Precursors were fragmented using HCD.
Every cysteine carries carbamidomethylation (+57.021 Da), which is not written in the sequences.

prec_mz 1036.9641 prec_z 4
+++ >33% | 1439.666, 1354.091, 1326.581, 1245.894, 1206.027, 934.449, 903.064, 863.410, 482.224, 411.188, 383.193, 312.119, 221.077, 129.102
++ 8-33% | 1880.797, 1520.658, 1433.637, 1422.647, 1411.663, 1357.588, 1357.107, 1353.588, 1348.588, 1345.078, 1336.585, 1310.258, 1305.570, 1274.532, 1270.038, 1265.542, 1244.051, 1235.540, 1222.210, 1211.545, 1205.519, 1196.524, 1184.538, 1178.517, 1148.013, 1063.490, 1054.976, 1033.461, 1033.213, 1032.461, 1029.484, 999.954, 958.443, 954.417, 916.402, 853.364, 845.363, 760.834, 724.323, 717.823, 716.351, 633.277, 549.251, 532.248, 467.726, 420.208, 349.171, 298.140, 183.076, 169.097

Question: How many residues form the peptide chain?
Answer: Peptide length = 39 residues.

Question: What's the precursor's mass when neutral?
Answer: The expression (m/z − 1.00728) × 4 evaluates to 4143.827 Da.

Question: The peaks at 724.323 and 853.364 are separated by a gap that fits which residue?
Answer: Observed difference: 129.041. Matching residue: glutamate (E). Residue mass: 129.043.

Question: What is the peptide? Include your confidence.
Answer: (-17.03)-QAEVANQETKEDLPAENGETKTEESPASDEAGEKEAKSD - firm

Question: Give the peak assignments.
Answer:
b12+	1326.581
b4+	411.188
b13+	1439.666
a4+	383.193
b3+	312.119
y9+	934.449
y8+	863.410
y2+	221.077
b5+	482.224
y12+	1265.542
y22++	1148.013
y14+	1433.637
y9++	467.726
y11+	1178.517
int. PA	169.097
y4+	420.208
b7+	724.323
b13-NH3+	1422.647
y13+	1336.585
int. PAE	298.140
y23-NH3++	1196.524
b11+	1211.545
y20++	1054.976
y10+	1063.490
y5+	549.251
y26++	1353.588
y15+	1520.658
y26-NH3++	1345.078
y3+	349.171
y10++	532.248
b9+	954.417
a13+	1411.663
y12++	633.277
y15++	760.834
b8+	853.364
b2+	183.076
p-H2O++++	1032.461

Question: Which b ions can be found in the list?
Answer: b2, b3, b4, b5, b7, b8, b9, b11, b12 and b13.